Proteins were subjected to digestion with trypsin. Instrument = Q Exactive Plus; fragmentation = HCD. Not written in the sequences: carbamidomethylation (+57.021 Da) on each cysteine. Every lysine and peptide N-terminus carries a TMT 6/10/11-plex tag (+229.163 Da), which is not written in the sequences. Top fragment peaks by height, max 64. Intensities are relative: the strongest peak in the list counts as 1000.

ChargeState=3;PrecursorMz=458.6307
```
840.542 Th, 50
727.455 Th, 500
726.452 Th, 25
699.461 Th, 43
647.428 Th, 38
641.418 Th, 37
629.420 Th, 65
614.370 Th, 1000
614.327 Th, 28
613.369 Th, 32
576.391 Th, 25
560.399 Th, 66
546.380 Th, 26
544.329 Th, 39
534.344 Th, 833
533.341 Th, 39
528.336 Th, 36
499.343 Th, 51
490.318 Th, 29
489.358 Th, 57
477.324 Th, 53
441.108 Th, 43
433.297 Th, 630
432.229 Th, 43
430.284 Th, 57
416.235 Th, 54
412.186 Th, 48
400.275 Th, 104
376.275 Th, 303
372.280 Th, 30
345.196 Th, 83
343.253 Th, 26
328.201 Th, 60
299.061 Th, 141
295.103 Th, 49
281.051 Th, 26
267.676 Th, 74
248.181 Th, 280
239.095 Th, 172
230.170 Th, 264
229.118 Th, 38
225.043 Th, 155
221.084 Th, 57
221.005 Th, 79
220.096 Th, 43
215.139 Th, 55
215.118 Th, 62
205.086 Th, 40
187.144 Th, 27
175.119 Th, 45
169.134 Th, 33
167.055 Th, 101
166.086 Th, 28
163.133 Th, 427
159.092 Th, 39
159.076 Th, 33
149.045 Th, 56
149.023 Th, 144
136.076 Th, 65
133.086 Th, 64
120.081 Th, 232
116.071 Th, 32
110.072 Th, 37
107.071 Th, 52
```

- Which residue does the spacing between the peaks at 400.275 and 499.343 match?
  A difference of 99.068 is observed; it matches valine (V), residue mass 99.068.

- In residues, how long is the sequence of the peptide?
  A total of 9 residues.

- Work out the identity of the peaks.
  y1 +K: 376.275
y2 +G: 433.297
y3 +T: 534.344
y3^2: 267.676
y4 +I: 647.428
b2 +GI: 400.275
b3 +V: 499.343
b4 +D: 614.370
b5 +L: 727.455
b6 +I: 840.542
y4-H2O: 629.420
a2: 372.280
a5: 699.461
TG internal: 159.076
IT-CO internal: 187.144
IT internal: 215.139
DL internal: 229.118
intact tag: 230.170

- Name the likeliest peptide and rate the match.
  GIVDLITGK
ID confidence: confident, 99%